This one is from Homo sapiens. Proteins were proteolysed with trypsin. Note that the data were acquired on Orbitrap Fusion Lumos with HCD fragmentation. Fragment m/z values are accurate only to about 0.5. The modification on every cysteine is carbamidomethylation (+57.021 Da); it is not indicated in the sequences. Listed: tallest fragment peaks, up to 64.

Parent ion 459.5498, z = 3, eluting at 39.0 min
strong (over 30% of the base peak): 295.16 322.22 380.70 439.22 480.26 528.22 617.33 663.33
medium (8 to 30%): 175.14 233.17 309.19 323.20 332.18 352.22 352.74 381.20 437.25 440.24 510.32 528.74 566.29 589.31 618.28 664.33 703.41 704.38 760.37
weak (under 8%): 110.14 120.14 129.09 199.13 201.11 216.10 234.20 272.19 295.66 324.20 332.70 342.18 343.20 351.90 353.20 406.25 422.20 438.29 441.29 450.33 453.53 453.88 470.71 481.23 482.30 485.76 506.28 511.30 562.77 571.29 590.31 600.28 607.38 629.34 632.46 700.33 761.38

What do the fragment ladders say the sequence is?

Precursor (3+) at m/z 459.5498: neutral mass 1375.628 Da.

For the y series, read from the C-terminus and start from water plus a proton (19.018):
y1 175.14: +156.12 = R
y2 322.22: +147.08 = F
y3 437.25: +115.03 = D
y4 566.29: +129.04 = E
y5 663.33: +97.04 = P
y6 760.37: +97.04 = P
Difference between MH+ and the last y ion: 616.26 = an unread stretch

Starting from a proton (1.007), the b series reads from the N-terminus:
b? 480.26: +479.25 = an unread stretch
b? 617.33: +137.07 = H

From these steps alone: <gap 479.25>HPPEDFR.

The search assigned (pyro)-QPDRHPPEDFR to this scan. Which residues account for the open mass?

479.25 = (pyro)-QPDR (calculated 479.213)
The peptide's calculated mass is 1375.627 Da.

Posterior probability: 0.99
Marked peaks: 617.33 is b(5) | 663.33 is y(5) | 380.70 is y(6)(2+) | 322.22 is y(2) | 480.26 is b(4) | 528.22 is b(9)(2+) | 760.37 is y(6) | 332.18 is y(5)(2+) | 618.28 is b(5) 13C | 664.33 is y(5) 13C | 352.74 is b(9)(3+) | 309.19 is b(5)(2+) | 437.25 is y(3) | 352.22 is y(8)(3+) | 175.14 is y(1) | 566.29 is y(4) | 761.38 is y(6) 13C | 120.14 is imm(F) | 481.23 is b(4) 13C | 470.71 is b(8)(2+) | 406.25 is b(7)(2+) | 110.14 is imm(H)